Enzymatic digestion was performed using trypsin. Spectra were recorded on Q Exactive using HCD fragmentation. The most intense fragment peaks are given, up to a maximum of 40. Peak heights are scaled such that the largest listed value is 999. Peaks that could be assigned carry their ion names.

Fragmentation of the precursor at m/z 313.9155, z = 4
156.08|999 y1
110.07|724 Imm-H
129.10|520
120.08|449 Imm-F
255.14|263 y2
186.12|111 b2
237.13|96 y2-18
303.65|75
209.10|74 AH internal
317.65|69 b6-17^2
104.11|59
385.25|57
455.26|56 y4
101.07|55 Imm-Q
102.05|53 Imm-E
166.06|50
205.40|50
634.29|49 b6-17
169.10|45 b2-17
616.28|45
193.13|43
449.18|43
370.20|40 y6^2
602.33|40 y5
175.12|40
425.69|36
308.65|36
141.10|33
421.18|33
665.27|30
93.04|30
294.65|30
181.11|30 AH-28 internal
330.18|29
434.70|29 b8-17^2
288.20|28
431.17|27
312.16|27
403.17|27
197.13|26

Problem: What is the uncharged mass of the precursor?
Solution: Neutral mass = 4 × (m/z − 1.00728) = 1251.633 Da.

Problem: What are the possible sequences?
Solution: GKQEAHFSLVH
Confidence in the match: 0.99

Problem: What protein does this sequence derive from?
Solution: Myosin-6 (Myh6, Q02566), residues 572 to 582 (not unique: other genes encoding it, 1).